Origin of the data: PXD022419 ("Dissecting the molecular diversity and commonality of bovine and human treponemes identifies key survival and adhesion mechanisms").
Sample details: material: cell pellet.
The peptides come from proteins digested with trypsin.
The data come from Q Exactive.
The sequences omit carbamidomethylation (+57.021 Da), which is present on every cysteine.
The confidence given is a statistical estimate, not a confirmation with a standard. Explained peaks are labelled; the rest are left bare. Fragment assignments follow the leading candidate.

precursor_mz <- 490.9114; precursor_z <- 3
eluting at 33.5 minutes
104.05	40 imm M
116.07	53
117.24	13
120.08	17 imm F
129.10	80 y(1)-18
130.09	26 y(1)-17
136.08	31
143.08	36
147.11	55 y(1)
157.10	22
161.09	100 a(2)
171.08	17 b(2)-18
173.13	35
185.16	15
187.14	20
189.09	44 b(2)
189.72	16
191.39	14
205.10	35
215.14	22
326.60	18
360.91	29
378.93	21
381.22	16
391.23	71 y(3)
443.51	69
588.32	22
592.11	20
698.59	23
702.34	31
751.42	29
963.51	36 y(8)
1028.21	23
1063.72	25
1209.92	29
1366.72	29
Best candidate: TSSTMDVEKTPFK, probable, 90%
Modified residues: none | Precursor mass error: +3.5 ppm | Share of listed intensity explained: 41% | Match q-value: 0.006 | Precursor neutral mass: 1469.712 Da | Residues the ladder does not order: T1-S2, S3-M5, D6-T10, P11-F12